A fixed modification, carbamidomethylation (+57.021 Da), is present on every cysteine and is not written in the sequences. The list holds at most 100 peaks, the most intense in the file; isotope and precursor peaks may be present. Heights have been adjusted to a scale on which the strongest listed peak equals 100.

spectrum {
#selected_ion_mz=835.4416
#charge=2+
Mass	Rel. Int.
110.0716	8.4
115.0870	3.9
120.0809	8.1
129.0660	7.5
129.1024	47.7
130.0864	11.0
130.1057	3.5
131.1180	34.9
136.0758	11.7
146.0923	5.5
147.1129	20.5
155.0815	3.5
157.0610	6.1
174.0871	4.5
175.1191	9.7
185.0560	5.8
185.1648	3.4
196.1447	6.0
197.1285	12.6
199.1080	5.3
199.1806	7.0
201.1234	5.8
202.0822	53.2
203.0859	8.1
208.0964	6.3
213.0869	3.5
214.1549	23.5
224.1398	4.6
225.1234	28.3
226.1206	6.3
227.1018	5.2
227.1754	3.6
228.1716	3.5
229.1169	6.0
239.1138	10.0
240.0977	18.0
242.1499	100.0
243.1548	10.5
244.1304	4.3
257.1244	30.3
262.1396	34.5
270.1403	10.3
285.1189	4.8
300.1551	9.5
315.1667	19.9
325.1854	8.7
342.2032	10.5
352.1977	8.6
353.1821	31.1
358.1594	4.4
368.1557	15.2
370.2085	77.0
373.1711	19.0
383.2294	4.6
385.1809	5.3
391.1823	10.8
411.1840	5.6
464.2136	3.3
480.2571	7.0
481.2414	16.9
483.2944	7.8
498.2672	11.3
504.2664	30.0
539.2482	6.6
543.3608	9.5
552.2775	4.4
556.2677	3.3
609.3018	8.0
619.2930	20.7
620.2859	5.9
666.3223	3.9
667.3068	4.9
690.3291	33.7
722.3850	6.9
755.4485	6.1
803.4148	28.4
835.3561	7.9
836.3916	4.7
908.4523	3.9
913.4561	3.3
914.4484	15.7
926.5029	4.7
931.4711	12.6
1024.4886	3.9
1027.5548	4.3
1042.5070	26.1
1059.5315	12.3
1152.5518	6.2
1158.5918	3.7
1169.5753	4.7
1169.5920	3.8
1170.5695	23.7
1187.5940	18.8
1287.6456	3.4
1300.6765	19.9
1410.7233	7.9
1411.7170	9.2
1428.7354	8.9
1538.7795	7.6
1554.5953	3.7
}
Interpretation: IQQIQQQLADLEDK
Assignment confidence: 0.99
Modified residues: none
Formula: C71H120N20O26
Monoisotopic mass: 1668.8683 Da
Backbone bonds with an ion: 12 of 13
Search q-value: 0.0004
Residues the ladder does not order: I1-Q2
Fragment matches:
b2+ 242.1499
b3+ 370.2085
y1-H2O+ 129.1024
y2+ 262.1396
y6+ 690.3291
b3-NH3+ 353.1821
internal QQ 257.1244
y4+ 504.2664
y7+ 803.4148
b2-NH3+ 225.1234
y9-NH3+ 1042.5070
y10-NH3+ 1170.5695
a2+ 214.1549
y5+ 619.2930
y1+ 147.1129
y11+ 1300.6765
y3-H2O+ 373.1711
y10+ 1187.5940
y8-NH3+ 914.4484
y8+ 931.4711
y9+ 1059.5315
internal QQIQ 498.2672
y1-NH3+ 130.0864
y3+ 391.1823
b2+ isotope 243.1548
internal LAD 300.1551
y12-NH3+ 1411.7170
y12+ 1428.7354
b3-H2O+ 352.1977
y12-H2O+ 1410.7233
b4+ 483.2944
y13-H2O+ 1538.7795
b6-NH3+ 722.3850
internal DL 229.1169
internal DL-CO 201.1234
internal QQQ 385.1809
y10-H2O+ 1169.5753
b2-H2O+ 224.1398
internal DLE 358.1594
y2-H2O+ 244.1304
y1-H2O+ isotope 130.1057
y8-H2O+ 913.4561

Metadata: Species in the dataset: Spodoptera frugiperda and Trichoplusia ni. Sample conditions: strain: Sf21; material: cells; extract: tryptic peptides, high pH reversed-phase prefractionated; method: MaxQuant Andromeda peak list, HCD FTMS. Cleaved with trypsin. Processing: isotope clusters collapsed and converted to charge 1; other peaks left as measured.